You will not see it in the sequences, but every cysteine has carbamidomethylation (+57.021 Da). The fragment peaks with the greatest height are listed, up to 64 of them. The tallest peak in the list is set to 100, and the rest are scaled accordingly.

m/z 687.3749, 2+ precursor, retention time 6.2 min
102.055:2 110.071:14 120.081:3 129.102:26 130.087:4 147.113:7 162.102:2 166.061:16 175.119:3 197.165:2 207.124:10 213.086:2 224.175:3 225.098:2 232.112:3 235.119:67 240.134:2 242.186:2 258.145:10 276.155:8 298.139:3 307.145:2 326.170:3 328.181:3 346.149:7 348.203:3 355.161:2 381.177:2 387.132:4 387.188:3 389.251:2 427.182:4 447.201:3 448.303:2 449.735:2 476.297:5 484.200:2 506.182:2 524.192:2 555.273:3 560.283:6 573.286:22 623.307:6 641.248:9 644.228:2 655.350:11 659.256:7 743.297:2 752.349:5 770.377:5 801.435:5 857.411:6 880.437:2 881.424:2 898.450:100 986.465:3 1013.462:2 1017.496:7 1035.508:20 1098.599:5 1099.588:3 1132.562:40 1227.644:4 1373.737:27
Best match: KLPHPDLPAEEK, very strong, 99%
Modified residues: none
Error: +0.1 ppm
Intensity explained: 77%
Measured neutral mass: 1372.735 Da
Peaks accounted for: y1 (147.113); y2 (276.155); y5 (573.286); y8 (898.450); y9 (1035.508); y10 (1132.562); b2 (242.186); b4 (476.297); b10 (1098.599); b11 (1227.644); y1-H2O (129.102); y1-NH3 (130.087); y2-H2O (258.145); y3-H2O (387.188); y5-H2O (555.273); y8-H2O (880.437); y8-NH3 (881.424); y9-H2O (1017.496); b2-H2O (224.175); a4 (448.303); precursor (1373.737); int(PH-CO) (207.124); int(PD) (213.086); int(PH) (235.119); int(PAE) (298.139); int(PDL) (326.170); int(LPH) (348.203); int(PAEE) (427.182); int(PHPD) (447.201); int(PHPDL) (560.283); int(PDLPAE) (623.307); imm. E (102.055); imm. H (110.071)

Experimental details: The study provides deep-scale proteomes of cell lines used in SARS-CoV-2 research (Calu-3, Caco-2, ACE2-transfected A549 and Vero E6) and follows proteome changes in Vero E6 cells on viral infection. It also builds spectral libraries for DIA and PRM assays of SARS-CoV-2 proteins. Proteins were digested with trypsin. The mass spectrometer used for acquisition was Orbitrap Fusion Lumos.